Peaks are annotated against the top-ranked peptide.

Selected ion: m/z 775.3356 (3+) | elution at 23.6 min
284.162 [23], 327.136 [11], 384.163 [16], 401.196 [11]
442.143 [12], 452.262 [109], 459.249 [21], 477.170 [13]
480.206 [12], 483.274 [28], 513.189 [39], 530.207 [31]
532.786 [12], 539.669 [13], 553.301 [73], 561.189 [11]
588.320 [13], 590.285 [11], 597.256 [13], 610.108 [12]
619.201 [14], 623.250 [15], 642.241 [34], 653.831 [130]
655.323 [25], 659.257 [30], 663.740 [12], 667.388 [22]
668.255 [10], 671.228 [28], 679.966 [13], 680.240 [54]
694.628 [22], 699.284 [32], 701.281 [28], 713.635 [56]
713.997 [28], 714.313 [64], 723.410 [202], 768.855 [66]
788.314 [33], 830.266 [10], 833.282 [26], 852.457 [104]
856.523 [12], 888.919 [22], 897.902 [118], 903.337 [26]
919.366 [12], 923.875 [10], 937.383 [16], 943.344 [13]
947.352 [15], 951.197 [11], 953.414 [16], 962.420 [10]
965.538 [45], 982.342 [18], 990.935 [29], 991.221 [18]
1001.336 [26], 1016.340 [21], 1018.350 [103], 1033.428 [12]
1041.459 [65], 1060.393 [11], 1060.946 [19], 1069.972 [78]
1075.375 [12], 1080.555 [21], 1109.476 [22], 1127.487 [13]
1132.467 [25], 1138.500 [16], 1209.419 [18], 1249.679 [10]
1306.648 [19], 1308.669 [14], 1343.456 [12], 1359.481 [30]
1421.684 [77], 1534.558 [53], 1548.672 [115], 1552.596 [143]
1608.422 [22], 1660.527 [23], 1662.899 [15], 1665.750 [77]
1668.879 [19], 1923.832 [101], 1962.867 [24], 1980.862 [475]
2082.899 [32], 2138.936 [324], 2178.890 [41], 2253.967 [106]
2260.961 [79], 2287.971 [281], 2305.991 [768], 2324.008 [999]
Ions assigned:
y4: 452.262
y5: 553.301
y7: 723.410
y8: 852.457
y9: 965.538
y9(2+): 483.274
y10: 1080.555
y12: 1306.648
y12(2+): 653.831
y13: 1421.684
y14(2+): 768.855
y15: 1665.750
y16(2+): 897.902
y17: 1923.832
y17(2+): 962.420
y18: 1980.862
y18(2+): 990.935
y19(2+): 1041.459
y20: 2138.936
y20(2+): 1069.972
b7: 659.257
b8: 788.314
b9: 903.337
b10: 1018.350
b13: 1359.481
y17-H2O(2+): 953.414
y18-H2O: 1962.867
y20-H2O(2+): 1060.946
b4-NH3: 327.136
b6-NH3: 513.189
b7-NH3: 642.241
b10-NH3: 1001.336
prec: 2324.008
Candidate sequences:
1. ANGTGEEEDDPEDLEGLTPAHK, probability 0.99
PTMs: none
Molecular formula: C95H146N26O42
Theoretical neutral mass: 2323.0088 Da
Share of listed intensity explained: 57%
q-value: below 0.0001
Taxon: Periconia digitata
Neutral mass: 2322.985 Da

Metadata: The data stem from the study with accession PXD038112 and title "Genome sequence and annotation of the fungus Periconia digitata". The analysed material came from Periconia digitata. Sample details: strain: Y3 (CNCM I-4278); material: mycelium. Digestion protease: trypsin. Instrument used: timsTOF Pro.